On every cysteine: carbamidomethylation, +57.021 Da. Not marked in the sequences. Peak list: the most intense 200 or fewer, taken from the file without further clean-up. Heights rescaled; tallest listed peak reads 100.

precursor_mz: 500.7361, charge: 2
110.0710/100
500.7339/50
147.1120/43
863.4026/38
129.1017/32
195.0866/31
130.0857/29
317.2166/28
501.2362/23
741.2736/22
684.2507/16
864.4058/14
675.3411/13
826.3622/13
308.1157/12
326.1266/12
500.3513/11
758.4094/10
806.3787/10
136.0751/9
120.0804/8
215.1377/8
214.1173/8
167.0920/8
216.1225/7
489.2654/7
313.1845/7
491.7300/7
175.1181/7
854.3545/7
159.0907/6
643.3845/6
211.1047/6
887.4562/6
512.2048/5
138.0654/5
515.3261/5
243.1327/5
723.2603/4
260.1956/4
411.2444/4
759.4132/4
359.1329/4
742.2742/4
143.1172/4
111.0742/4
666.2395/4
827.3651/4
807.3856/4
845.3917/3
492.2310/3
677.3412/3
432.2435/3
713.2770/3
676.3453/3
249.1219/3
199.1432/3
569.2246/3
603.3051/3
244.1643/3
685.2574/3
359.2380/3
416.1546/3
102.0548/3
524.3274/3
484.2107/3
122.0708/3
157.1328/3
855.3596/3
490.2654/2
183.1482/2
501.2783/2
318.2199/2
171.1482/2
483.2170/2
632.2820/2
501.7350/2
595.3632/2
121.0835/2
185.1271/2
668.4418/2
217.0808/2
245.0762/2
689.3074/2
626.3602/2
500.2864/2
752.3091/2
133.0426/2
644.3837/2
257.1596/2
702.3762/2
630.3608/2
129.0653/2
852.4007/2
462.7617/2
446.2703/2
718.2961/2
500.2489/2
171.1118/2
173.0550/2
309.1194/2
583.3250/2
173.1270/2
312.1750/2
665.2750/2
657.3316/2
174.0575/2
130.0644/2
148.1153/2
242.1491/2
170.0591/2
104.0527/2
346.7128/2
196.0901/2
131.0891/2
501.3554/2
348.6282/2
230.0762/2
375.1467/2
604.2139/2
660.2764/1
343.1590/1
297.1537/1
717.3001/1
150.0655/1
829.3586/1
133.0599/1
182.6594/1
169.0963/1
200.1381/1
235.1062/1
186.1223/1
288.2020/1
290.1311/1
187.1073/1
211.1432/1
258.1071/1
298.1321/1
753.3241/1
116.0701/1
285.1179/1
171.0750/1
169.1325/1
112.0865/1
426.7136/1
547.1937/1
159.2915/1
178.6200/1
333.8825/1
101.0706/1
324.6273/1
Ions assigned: 147.1120: y1 +K | 260.1956: y2 +L | 317.2166: y3 +G | 432.2435: y4 +D | 489.2654: y5 +G | 675.3411: y6 +W | 806.3787: y7 +M | 863.4026: y8 +G | 195.0866: b2 +HG | 326.1266: b3 +M | 512.2048: b4 +W | 569.2246: b5 +G | 285.1179: b5 2+ | 684.2507: b6 +D | 741.2736: b7 +G | 854.3545: b8 +L | 129.1017: y1-H2O | 130.0857: y1-NH3 | 657.3316: y6-H2O | 845.3917: y8-H2O | 308.1157: b3-H2O | 666.2395: b6-H2O | 723.2603: b7-H2O | 167.0920: a2 | 298.1321: a3 | 484.2107: a4 | 713.2770: a7 | 826.3622: a8 | 491.7300: precursor-H2O 2+ | 500.7339: precursor 2+ | 143.1172: GL-CO internal | 171.1118: GL internal | 173.0550: GD internal | 230.0762: GDG internal | 343.1590: GDGL internal | 359.1329: WGD internal | 375.1467: GMW internal | 416.1546: WGDG internal | 104.0527: imm. M | 110.0710: imm. H | 159.0907: imm. W | 111.0742: imm. H iso1 | 131.0891: y1-NH3 iso1 | 148.1153: y1 iso1 | 196.0901: b2 iso1 | 309.1194: b3-H2O iso1 | 318.2199: y3 iso1 | 490.2654: y5 iso1 | 492.2310: precursor-H2O 2+ iso1 | 501.2362: precursor 2+ iso1 | 501.7350: precursor 2+ iso2 | 676.3453: y6 iso1 | 685.2574: b6 iso1 | 742.2742: b7 iso1 | 807.3856: y7 iso1 | 827.3651: a8 iso1 | 855.3596: b8 iso1 | 864.4058: y8 iso1
Top candidate: HGMWGDGLK (99%)
Mods: none; Formula: C44H65N13O12S; Precursor mass error: -2.0 ppm; Bonds covered: 8 of 8; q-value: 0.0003

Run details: Organism: Actinia fragacea. Conditions of this sample: extract: SDT buffer protein extract, trypsin digest. The proteins had been digested by trypsin. Tandem mass spectra were obtained on Q Exactive HF.